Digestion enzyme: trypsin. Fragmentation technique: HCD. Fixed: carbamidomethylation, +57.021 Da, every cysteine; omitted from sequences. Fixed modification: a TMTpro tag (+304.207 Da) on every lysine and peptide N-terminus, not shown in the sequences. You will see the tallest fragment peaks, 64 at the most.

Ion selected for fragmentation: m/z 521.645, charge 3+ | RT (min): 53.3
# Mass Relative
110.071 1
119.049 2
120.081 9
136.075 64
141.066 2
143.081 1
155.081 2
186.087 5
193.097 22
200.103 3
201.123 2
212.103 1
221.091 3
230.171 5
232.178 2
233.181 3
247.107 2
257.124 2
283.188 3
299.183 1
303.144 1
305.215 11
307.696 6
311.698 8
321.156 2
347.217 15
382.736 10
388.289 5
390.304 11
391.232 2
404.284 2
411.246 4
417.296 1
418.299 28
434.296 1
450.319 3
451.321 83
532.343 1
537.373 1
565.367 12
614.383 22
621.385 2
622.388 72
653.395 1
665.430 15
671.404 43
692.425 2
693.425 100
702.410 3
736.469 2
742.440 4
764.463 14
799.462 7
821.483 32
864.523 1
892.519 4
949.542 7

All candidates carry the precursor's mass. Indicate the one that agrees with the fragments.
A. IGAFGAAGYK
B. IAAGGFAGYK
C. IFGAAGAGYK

(C)
Matched b and y ion counts: 10 for A, 9 for B and 14 for C.

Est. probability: 99%
Fragment annotation: 693.43 (b4), 451.32 (y1), 622.39 (b3), 136.08 (imm Y), 671.40 (y3), 821.48 (b6), 418.30 (b1), 193.10 (GY-CO internal), 614.38 (y2), 665.43 (a4), 764.46 (b5), 565.37 (b2), 390.30 (a1), 305.22 (tag ion), 120.08 (imm F), 949.54 (b8), 799.46 (y5), 307.70 (y2++), 186.09 (GAG internal), 742.44 (y4), 892.52 (b7), 200.10 (GAA internal), 221.09 (GY internal), 736.47 (a5), 257.12 (GAAG internal), 537.37 (a2), 864.52 (a7), 299.18 (y2-NH3++), 434.30 (y1-NH3), 653.40 (y3-H2O), 143.08 (AA internal)